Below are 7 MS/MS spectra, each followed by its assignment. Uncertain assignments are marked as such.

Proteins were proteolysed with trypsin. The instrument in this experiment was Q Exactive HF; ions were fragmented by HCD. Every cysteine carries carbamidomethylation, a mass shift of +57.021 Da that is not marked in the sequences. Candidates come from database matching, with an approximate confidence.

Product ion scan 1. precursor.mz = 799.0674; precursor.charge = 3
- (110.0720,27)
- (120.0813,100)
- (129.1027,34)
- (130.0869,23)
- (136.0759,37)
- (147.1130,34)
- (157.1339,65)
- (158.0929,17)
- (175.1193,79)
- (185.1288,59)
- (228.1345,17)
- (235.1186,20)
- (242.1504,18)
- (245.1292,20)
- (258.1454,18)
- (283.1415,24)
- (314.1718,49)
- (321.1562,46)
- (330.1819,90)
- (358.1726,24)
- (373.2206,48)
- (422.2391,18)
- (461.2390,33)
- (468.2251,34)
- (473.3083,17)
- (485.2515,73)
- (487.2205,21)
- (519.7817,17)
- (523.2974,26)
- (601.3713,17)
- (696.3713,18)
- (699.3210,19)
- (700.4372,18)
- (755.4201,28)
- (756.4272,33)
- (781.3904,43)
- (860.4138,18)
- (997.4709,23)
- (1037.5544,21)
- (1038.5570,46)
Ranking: {"LAGEGEAGEHGAPAGDLYVQVQVK": "90%"}
Error: -0.5 ppm; Matched intensity: 25%; Precursor neutral mass: 2394.180 Da
Labelled peaks: y1 147.1130, y4 473.3083, y5 601.3713, y6 700.4372, b2 185.1288, b3 242.1504, y1-H2O 129.1027, y1-NH3 130.0869, a2 157.1339, imm H 110.0720, imm Y 136.0759

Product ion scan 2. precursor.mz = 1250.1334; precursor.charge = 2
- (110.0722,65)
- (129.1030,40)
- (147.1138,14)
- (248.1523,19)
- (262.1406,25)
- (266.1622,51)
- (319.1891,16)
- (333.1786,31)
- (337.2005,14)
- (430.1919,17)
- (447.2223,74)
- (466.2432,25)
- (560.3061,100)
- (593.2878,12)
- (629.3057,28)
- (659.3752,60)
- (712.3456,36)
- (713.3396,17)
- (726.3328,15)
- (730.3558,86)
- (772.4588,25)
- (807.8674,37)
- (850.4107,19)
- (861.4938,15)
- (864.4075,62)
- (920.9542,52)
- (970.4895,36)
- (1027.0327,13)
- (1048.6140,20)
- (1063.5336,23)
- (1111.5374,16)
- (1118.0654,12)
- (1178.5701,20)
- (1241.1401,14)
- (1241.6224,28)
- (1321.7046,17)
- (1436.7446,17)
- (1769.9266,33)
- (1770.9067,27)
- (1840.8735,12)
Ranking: {"HKAEYTPHVDTGDYIIVLNADK": "99%"}
Error: +3.2 ppm; Matched intensity: 92%; Precursor neutral mass: 2498.252 Da
Labelled peaks: y1 147.1138, y2 262.1406, y3 333.1786, y4 447.2223, y5 560.3061, y6 659.3752, y7 772.4588, y9 1048.6140, y12 1321.7046, y13 1436.7446, y16 1769.9266, b2 266.1622, b3 337.2005, b4 466.2432, b5 629.3057, b6 730.3558, b9 1063.5336, b10 1178.5701, b13²⁺ 726.3328, b14²⁺ 807.8674, b15²⁺ 864.4075, b16 1840.8735, b16²⁺ 920.9542, b17²⁺ 970.4895, b18²⁺ 1027.0327, y1-H2O 129.1030, y4-NH3 430.1919, b2-H2O 248.1523, b3-H2O 319.1891, b6-H2O 712.3456, b6-NH3 713.3396, precursor-H2O²⁺ 1241.1401, precursor-NH3²⁺ 1241.6224, imm H 110.0722

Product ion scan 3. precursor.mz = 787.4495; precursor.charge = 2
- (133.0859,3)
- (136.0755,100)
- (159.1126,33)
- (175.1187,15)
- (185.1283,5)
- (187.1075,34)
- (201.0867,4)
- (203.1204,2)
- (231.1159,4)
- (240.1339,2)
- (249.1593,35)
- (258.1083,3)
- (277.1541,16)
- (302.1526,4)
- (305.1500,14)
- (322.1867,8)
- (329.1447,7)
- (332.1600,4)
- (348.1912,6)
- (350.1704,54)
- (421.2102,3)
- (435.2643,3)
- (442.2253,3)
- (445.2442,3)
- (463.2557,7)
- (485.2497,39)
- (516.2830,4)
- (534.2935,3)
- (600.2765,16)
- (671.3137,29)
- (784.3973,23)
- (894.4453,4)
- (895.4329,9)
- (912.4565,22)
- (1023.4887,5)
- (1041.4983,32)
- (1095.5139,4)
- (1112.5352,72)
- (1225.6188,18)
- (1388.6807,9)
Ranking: {"VMALLTTLAVADDIK": "45%"}
Precursor neutral mass: 1572.884 Da
Labelled peaks: b2 231.1159, b3 302.1526, a2 203.1204

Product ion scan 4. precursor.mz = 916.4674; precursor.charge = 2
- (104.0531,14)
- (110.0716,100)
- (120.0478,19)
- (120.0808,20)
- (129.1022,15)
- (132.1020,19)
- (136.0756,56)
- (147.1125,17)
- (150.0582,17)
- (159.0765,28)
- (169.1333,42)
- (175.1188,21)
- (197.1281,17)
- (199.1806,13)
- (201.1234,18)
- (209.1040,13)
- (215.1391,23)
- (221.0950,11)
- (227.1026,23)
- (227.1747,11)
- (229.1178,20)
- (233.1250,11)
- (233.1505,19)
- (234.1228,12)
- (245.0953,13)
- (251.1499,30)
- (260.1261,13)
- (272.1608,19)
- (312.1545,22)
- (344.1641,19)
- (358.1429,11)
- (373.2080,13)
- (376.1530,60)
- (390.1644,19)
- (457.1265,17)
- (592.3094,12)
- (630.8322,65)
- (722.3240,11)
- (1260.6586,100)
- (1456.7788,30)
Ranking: {"DLM[+15.9949]PVPPAVAEYSTGLR": "90%"}
Error: +0.9 ppm; Matched intensity: 45%; Precursor neutral mass: 1830.920 Da
Labelled peaks: y1 175.1188, y12 1260.6586, y12²⁺ 630.8322, y14 1456.7788, b2 229.1178, b3 376.1530, b3-CH4SO 312.1545, b3-H2O 358.1429, a2 201.1234, int. TGL 272.1608, int. M[+15.9949]PV 344.1641, imm M 104.0531, imm Y 136.0756

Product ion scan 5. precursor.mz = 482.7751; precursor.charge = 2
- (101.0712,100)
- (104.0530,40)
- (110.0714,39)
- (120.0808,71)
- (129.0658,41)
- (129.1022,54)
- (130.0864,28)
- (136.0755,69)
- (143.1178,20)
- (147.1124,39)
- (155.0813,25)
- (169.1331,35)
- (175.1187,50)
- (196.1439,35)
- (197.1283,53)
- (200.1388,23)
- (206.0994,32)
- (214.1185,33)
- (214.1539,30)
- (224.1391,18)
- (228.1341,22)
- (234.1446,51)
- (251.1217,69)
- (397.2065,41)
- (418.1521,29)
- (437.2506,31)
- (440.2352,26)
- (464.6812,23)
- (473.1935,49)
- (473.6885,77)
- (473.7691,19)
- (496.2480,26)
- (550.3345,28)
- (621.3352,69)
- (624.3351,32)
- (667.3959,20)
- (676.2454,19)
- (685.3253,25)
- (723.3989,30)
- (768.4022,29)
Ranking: {"QLVNIYSK": "99%"}
Error: -3.4 ppm; Matched intensity: 37%; Precursor neutral mass: 963.536 Da
Labelled peaks: y1 147.1124, y2 234.1446, y3 397.2065, y5 624.3351, y6 723.3989, y1-H2O 129.1022, y1-NH3 130.0864, b2-H2O 224.1391, b4-H2O 437.2506, b5-H2O 550.3345, a1 101.0712, a2 214.1539, precursor-H2O²⁺ 473.7691, imm Y 136.0755

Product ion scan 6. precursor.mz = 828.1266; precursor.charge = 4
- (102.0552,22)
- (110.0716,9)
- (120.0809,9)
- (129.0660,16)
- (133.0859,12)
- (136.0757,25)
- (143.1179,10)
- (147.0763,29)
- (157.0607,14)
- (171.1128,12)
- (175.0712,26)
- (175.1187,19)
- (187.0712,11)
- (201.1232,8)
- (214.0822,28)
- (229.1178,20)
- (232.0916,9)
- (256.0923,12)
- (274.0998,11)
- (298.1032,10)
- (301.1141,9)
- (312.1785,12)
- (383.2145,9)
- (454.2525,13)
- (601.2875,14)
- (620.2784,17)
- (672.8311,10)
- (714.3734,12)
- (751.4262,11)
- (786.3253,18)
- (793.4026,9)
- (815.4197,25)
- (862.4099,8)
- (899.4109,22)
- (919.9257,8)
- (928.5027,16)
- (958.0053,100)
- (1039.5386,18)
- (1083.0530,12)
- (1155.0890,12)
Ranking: {"VADQGEEGIVEADSADGSFM[+15.9949]DELLTLM[+15.9949]AAHR": "90%"}
Error: -1.2 ppm; Matched intensity: 39%; Precursor neutral mass: 3308.477 Da
Labelled peaks: y1 175.1187, y2 312.1785, y3 383.2145, y4 454.2525, y5 601.2875, y6 714.3734, y7 815.4197, y8 928.5027, y15²⁺ 862.4099, y16²⁺ 919.9257, b2 171.1128, b8 786.3253, b9 899.4109, y7-CH4SO 751.4262, a2 143.1179, int. DQG 301.1141, imm E 102.0552, imm H 110.0716, imm F 120.0809

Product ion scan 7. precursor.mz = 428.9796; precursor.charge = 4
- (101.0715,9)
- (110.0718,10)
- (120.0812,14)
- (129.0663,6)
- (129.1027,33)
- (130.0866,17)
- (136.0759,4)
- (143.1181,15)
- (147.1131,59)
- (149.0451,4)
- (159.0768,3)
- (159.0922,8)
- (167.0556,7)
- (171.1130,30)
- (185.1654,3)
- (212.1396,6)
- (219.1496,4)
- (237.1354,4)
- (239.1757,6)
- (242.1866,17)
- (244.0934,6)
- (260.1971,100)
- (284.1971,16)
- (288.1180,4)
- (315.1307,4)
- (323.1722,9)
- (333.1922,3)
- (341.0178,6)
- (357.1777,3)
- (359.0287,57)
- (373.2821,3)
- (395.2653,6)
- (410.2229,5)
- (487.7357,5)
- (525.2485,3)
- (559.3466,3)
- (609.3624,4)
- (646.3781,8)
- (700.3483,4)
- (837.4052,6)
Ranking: {"LGADAVIVHHGYFWK": "99%"}
Error: +3.4 ppm; Matched intensity: 46%; Precursor neutral mass: 1711.889 Da
Labelled peaks: y1 147.1131, y2 333.1922, y5 700.3483, y6 837.4052, y7²⁺ 487.7357, b2 171.1130, b4 357.1777, y1-H2O 129.1027, y1-NH3 130.0866, a2 143.1181, int. GAD 244.0934, int. AVI 284.1971, int. GADA 315.1307, imm H 110.0718, imm F 120.0812, imm Y 136.0759, imm W 159.0922